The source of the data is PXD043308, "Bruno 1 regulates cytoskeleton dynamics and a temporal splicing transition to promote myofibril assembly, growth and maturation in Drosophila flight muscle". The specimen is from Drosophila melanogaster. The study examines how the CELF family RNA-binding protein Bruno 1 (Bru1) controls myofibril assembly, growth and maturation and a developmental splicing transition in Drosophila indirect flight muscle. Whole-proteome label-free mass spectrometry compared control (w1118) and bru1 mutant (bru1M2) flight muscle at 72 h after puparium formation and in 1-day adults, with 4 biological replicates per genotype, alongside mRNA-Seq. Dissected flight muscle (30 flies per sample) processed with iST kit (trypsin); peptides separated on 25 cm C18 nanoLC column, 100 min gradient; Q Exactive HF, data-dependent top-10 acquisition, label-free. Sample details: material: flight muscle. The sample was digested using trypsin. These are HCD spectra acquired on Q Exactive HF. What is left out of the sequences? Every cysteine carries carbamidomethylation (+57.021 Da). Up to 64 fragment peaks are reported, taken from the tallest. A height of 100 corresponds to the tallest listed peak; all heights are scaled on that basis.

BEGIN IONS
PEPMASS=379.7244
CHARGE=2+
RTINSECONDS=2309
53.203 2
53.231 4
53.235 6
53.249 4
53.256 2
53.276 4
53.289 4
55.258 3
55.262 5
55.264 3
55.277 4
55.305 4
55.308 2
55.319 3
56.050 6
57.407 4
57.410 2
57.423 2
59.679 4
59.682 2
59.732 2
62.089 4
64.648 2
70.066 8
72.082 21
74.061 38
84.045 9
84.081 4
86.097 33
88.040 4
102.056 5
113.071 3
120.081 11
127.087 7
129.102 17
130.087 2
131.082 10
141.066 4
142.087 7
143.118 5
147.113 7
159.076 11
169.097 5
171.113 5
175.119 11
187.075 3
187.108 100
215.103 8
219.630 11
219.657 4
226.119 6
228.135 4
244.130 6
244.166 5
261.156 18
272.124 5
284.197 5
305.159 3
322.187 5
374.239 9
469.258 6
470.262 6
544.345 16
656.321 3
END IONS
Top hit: DVGLLNK
Estimated probability: 55%
Close rivals: DVGILNK - 40%
I/L variants: identical fragment masses.
Neutral mass: 757.434 Da
Peak assignments for the first candidate:
187.108: a2
86.097: imm(L/I)
72.082: imm(V)
261.156: y2
129.102: y1-H2O
544.345: y5
374.239: y3
215.103: b2
147.113: y1
244.130: a3
244.166: y4++
272.124: b3
171.113: GL internal
143.118: GL-CO internal
284.197: GLL internal
88.040: a1
84.081: imm(K-NH3)
228.135: LN internal
130.087: y1-NH3